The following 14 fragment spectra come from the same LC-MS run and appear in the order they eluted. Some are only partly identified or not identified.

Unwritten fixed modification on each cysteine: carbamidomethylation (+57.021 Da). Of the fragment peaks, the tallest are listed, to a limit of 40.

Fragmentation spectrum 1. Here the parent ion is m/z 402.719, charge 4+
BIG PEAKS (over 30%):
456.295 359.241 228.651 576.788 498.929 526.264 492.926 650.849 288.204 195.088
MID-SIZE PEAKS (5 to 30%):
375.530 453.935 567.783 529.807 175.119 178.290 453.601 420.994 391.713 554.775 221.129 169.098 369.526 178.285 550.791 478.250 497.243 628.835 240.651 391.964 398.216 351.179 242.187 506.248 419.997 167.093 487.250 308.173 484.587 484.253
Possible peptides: no peptide assigned
Measured neutral mass: 1606.847 Da

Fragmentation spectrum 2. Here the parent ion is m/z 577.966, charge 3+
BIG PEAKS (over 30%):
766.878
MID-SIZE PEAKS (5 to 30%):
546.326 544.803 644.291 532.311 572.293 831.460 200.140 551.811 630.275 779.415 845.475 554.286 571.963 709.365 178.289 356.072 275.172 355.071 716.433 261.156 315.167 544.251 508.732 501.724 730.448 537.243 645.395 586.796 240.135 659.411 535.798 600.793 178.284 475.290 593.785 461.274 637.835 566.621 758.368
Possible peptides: none found
Measured neutral mass: 1730.876 Da

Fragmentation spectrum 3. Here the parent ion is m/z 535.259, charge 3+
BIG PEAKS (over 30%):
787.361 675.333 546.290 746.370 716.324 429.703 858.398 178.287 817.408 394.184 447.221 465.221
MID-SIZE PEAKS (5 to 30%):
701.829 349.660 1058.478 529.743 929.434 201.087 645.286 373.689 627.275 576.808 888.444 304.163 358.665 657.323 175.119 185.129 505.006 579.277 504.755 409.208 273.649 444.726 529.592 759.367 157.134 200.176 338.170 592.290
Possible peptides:
1. RE[+14.0157]EESAAAAEVE[+14.0157]ER - 25%
2. REE[+14.0157]ESAAAAEVE[+14.0157]ER - 25%
3. REEE[+14.0157]SAAAAEVE[+14.0157]ER - 25%
4. R[+14.0157]EEESAAAAEVE[+14.0157]ER - 10%
Measured neutral mass: 1602.755 Da
Assigned peaks under the best match: 175.119 is y1, 304.163 is y2, 447.221 is y3, 546.290 is y4, 273.649 is y4^2+, 675.333 is y5, 338.170 is y5^2+, 746.370 is y6, 373.689 is y6^2+, 817.408 is y7, 409.208 is y7^2+, 888.444 is y8, 444.726 is y8^2+, 645.286 is b5, 716.324 is b6, 358.665 is b6^2+, 787.361 is b7, 394.184 is b7^2+, 858.398 is b8, 429.703 is b8^2+, 929.434 is b9, 465.221 is b9^2+, 1058.478 is b10, 529.743 is b10^2+, 579.277 is b11^2+, 657.323 is y5-H2O, 627.275 is b5-H2O, 349.660 is b6-H2O^2+, 759.367 is a7, 201.087 is int(AE)

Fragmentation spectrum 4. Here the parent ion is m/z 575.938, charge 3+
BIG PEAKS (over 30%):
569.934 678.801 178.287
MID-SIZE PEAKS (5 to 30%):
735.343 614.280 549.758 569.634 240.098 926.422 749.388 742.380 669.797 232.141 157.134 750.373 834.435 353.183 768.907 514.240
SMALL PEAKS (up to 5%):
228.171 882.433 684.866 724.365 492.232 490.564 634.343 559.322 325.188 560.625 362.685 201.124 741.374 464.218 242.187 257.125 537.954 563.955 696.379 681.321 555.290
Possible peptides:
1. QQIEEATSDYDRE[+14.0157]K - 45%
2. QQIEEATSDYDR[+14.0157]EK - 25%
3. QQIEEATSDYD[+14.0157]REK - 20%
Measured neutral mass: 1724.792 Da
Assigned peaks under the best match: 724.365 is y5, 362.685 is y5^2+, 926.422 is y7, 514.240 is y8^2+, 549.758 is y9^2+, 614.280 is y10^2+, 678.801 is y11^2+, 735.343 is y12^2+, 490.564 is y12^3+, 257.125 is b2, 669.797 is y11-H2O^2+, 240.098 is b2-NH3, 353.183 is b3-NH3, 681.321 is b6-H2O, 569.934 is p-H2O^3+

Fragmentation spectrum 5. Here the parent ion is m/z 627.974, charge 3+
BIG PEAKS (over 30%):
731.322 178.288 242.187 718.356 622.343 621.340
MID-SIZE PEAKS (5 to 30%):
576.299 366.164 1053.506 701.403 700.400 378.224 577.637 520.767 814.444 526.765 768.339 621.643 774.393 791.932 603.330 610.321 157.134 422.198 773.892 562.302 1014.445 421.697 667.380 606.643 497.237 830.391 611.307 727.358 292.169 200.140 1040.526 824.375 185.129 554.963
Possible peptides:
1. QM[+15.9949]QVGGKD[-18.0106]PLVPEENDK - 35%
Measured neutral mass: 1880.900 Da
Assigned peaks: 731.322 is y6, 366.164 is y6^2+, 830.391 is y7, 1040.526 is y9, 520.767 is y9^2+, 421.697 is b8^2+, 526.765 is b10^2+, 576.299 is b11^2+, 727.358 is b7-H2O, 824.375 is b8-H2O, 606.643 is p-CH4SO^3+

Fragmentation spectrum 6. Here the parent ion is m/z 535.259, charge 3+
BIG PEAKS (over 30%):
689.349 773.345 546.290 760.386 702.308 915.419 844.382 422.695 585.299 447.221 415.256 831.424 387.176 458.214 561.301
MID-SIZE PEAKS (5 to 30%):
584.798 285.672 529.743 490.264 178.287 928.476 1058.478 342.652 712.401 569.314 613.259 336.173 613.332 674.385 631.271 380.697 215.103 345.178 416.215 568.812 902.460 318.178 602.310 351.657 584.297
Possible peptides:
1. REEESAAAAE[+14.0157]VEE[+14.0157]R - 75%
2. REEESAAAAE[+14.0157]VE[+14.0157]ER - 10%
Measured neutral mass: 1602.755 Da
Assigned peaks under the best match: 318.178 is y2, 447.221 is y3, 546.290 is y4, 689.349 is y5, 345.178 is y5^2+, 760.386 is y6, 380.697 is y6^2+, 831.424 is y7, 416.215 is y7^2+, 902.460 is y8, 631.271 is b5, 702.308 is b6, 351.657 is b6^2+, 773.345 is b7, 387.176 is b7^2+, 844.382 is b8, 422.695 is b8^2+, 915.419 is b9, 458.214 is b9^2+, 1058.478 is b10, 529.743 is b10^2+, 336.173 is y5-H2O^2+, 613.259 is b5-H2O, 342.652 is b6-H2O^2+, 215.103 is int(AE[+14.0157])

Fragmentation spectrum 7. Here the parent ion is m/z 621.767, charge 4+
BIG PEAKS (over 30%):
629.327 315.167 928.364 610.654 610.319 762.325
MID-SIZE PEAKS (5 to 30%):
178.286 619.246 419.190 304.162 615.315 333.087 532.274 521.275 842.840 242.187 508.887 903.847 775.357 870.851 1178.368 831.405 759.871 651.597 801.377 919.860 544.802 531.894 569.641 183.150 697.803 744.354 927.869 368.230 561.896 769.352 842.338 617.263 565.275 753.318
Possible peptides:
1. LN[+0.9840]HQAISATHCCECGDPIDER - 75%
2. LNHQ[+0.9840]AISATHCCECGDPIDER - 20%
Measured neutral mass: 2483.039 Da
Assigned peaks under the best match: 304.162 is y2, 419.190 is y3, 532.274 is y4, 629.327 is y5, 315.167 is y5^2+, 744.354 is y6, 801.377 is y7, 903.847 is y15^2+, 565.275 is b5, 697.803 is b12^2+, 762.325 is b13^2+, 842.338 is b14^2+, 561.896 is b14^3+, 870.851 is b15^2+, 928.364 is b16^2+, 619.246 is b16^3+, 651.597 is b17^3+, 753.318 is b13-H2O^2+, 617.263 is p-H2O^4+, 333.087 is int(CGD), 842.840 is b14^2+ isotope

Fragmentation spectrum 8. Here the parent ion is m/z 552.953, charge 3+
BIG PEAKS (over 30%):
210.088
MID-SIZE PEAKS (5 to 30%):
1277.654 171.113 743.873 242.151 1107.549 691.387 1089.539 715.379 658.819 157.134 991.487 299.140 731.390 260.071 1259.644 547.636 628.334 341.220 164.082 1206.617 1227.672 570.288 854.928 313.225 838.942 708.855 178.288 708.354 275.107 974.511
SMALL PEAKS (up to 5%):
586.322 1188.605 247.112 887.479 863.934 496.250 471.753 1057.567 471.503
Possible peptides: unidentified
Measured neutral mass: 1655.837 Da

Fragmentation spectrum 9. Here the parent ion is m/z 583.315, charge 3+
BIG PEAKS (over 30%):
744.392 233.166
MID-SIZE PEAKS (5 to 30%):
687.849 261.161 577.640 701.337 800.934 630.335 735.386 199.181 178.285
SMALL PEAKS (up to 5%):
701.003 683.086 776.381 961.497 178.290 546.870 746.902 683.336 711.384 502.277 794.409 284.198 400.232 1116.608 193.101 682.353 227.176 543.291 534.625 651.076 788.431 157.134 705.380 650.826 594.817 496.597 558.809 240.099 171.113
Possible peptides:
1. FLLDANLGKGE[+14.0157]GDKEK - 15%
2. FLLDANLGKGEGDKE[+14.0157]K - 15%
3. FLLDANLGKGEGD[+14.0157]KEK - 5%
Measured neutral mass: 1746.923 Da
Assigned peaks under the best match: 776.381 is y7, 961.497 is y9, 594.817 is y11^2+, 630.335 is y12^2+, 687.849 is y13^2+, 744.392 is y14^2+, 496.597 is y14^3+, 800.934 is y15^2+, 261.161 is b2, 735.386 is y14-H2O^2+, 233.166 is a2, 577.640 is p-NH3^3+, 171.113 is int(LG), 199.181 is int(LL-CO), 227.176 is int(LL)

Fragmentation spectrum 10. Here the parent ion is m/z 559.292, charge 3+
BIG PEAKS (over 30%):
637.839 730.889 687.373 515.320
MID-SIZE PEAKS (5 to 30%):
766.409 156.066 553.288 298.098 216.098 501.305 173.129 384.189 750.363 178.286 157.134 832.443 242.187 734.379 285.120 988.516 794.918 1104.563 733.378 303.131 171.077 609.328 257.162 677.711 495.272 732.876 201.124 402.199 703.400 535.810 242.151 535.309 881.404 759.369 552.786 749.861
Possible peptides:
1. SGASVGIDDM[+15.9949]VIPE[+14.0157]KK - 55%
2. SGASVGIDD[+14.0157]M[+15.9949]VIPEKK - 20%
3. SGASVGIDDM[+15.9949]VIPEK[+14.0157]K - 5%
Measured neutral mass: 1674.854 Da
Assigned peaks under the best match: 515.320 is y4, 495.272 is y8^2+, 1104.563 is y9, 552.786 is y9^2+, 609.328 is y10^2+, 637.839 is y11^2+, 687.373 is y12^2+, 730.889 is y13^2+, 766.409 is y14^2+, 794.918 is y15^2+, 216.098 is b3, 303.131 is b4, 402.199 is b5, 201.124 is y3-NH3^2+, 285.120 is b4-H2O, 384.189 is b5-H2O, 553.288 is p-H2O^3+

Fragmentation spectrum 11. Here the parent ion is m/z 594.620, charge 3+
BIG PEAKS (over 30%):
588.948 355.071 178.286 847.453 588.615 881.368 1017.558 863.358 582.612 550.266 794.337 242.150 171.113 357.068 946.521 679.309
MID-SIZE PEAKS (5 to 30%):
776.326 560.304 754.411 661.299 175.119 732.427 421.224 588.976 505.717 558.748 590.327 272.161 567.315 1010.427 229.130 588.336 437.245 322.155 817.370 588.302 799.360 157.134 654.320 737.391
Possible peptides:
1. QKVDLSTFS[-18.0106]DEEVM[+15.9949]R - 60%
2. QKVDLST[-18.0106]FSDEEVM[+15.9949]R - 10%
3. QKVDLSTFSD[-18.0106]EEVM[+15.9949]R - 10%
4. QKVDLS[-18.0106]TFSDEEVM[+15.9949]R - 5%
Measured neutral mass: 1780.838 Da
Assigned peaks under the best match: 175.119 is y1, 322.155 is y2, 421.224 is y3, 550.266 is y4, 679.309 is y5, 794.337 is y6, 863.358 is y7, 1010.427 is y8, 505.717 is y8^2+, 661.299 is y5-H2O, 776.326 is y6-H2O, 799.360 is y7-CH4SO, 567.315 is b5-NH3, 754.411 is b7-H2O, 588.615 is p-H2O^3+, 588.948 is p-NH3^3+

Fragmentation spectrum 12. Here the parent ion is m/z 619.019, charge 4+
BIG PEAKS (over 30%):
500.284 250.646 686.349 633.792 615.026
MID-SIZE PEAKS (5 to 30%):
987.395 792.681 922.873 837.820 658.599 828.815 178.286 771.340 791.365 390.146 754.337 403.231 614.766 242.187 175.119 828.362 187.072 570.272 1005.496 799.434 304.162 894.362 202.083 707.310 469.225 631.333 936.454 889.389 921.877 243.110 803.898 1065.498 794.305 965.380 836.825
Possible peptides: unknown
Measured neutral mass: 2472.047 Da

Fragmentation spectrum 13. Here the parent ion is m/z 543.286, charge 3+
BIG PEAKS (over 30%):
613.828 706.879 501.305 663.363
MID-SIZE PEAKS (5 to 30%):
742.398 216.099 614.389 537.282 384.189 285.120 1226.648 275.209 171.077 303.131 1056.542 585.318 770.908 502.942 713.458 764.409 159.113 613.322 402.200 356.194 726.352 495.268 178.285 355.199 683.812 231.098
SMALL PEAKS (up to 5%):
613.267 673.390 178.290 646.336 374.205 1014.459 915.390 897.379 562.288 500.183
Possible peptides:
1. SGASVGID[-18.0106]DMVIPEKK - 45%
2. SGASVGIDD[-18.0106]MVIPEKK - 45%
Measured neutral mass: 1626.836 Da
Assigned peaks under the best match: 275.209 is y2, 501.305 is y4, 614.389 is y5, 713.458 is y6, 1056.542 is y9, 585.318 is y10^2+, 1226.648 is y11, 613.828 is y11^2+, 663.363 is y12^2+, 706.879 is y13^2+, 742.398 is y14^2+, 495.268 is y14^3+, 770.908 is y15^2+, 216.099 is b3, 303.131 is b4, 402.200 is b5, 915.390 is b10, 1014.459 is b11, 285.120 is b4-H2O, 384.189 is b5-H2O, 897.379 is b10-H2O, 374.205 is a5, 537.282 is p-H2O^3+, 355.199 is int(PEK)

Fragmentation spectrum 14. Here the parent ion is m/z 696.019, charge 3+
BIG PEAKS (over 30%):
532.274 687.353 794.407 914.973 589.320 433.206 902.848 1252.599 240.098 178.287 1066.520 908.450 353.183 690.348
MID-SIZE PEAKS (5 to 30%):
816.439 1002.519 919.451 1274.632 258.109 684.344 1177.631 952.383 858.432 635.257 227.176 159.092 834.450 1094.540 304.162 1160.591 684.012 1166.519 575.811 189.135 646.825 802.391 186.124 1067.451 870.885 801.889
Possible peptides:
1. EQLLNHVWGTNVYVEDR[+14.0157] - 70%
2. EQLLNHVWGTNVYVED[+14.0157]R - 15%
Measured neutral mass: 2085.035 Da
Assigned peaks under the best match: 189.135 is y1, 304.162 is y2, 433.206 is y3, 532.274 is y4, 794.407 is y6, 908.450 is y7, 1066.520 is y9, 1252.599 is y10, 801.889 is y13^2+, 858.432 is y14^2+, 914.973 is y15^2+, 258.109 is b2, 834.450 is b7, 646.825 is b11^2+, 240.098 is b2-H2O, 353.183 is b3-H2O, 816.439 is b7-H2O, 1002.519 is b8-H2O, 1160.591 is b10-H2O, 1274.632 is b11-H2O, 687.353 is b12-H2O^2+, 690.348 is p-NH3^3+, 227.176 is int(LL), 159.092 is imm. W, 802.391 is y13^2+ isotope

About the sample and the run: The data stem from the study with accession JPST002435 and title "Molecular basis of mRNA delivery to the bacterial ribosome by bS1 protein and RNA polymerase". The sample was prepared from Escherichia coli. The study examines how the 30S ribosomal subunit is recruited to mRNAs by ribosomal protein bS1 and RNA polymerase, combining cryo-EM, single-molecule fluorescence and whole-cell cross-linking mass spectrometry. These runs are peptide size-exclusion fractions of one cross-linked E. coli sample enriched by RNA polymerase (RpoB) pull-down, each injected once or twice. Sample details: fraction: peptide SEC fraction 10. enzyme=trypsin. Acquisition: HCD on Orbitrap Fusion Lumos.